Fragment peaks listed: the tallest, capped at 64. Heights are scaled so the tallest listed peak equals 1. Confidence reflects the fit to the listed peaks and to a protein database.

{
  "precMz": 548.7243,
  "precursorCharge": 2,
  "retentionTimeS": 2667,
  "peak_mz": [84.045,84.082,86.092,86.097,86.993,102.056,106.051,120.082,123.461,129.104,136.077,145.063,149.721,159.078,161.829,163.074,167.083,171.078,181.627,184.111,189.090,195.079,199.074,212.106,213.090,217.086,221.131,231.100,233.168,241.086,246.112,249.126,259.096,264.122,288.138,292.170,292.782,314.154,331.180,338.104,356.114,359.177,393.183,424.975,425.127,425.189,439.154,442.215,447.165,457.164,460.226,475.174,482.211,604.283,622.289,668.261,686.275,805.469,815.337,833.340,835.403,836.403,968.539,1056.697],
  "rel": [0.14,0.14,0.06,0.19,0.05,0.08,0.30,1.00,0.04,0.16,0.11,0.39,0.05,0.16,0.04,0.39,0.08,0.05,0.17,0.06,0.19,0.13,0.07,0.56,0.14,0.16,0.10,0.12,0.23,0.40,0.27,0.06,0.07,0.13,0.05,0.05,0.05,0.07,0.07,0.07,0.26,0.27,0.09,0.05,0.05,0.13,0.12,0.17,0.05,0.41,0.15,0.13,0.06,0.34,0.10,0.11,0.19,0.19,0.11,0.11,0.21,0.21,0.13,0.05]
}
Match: EEDTPNFTGS
Confidence in the match: secure, 99%
Monoisotopic mass: 1095.4356 Da
Matched intensity: 67%
Backbone bonds with an ion: 6 of 9
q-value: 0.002
Peptide ends: one end was not made by the enzyme
Order not shown by the fragments: D3-T4, P5-N6
Annotation: 84.045 (imm(E-H2O)), 102.056 (a1), 106.051 (y1), 120.082 (imm(F)), 145.063 (y2-H2O), 159.078 (int. TG), 163.074 (y2), 184.111 (int. PN-CO), 189.090 (int. DT-CO), 199.074 (int. DT-H2O), 212.106 (int. PN), 217.086 (int. DT), 221.131 (int. FT-CO), 231.100 (a2), 241.086 (b2-H2O), 246.112 (y3-H2O), 249.126 (int. FT), 259.096 (b2), 264.122 (y3), 356.114 (b3-H2O), 359.177 (int. PNF), 393.183 (y4-H2O), 457.164 (b4-H2O), 460.226 (int. TPNF), 475.174 (b4), 604.283 (y6-H2O), 622.289 (y6), 668.261 (b6-H2O), 686.275 (b6), 815.337 (b7-H2O), 833.340 (b7)

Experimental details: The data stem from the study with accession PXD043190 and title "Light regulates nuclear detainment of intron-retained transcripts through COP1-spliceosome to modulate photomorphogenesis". The origin of the sample is Arabidopsis thaliana. Conditions of this sample: genotype: DCS1 overexpression (YFP tag); treatment: immunoprecipitation bait DCS1 (YFP tag). Digestion enzyme: trypsin. Run on Orbitrap Fusion, fragmented with HCD.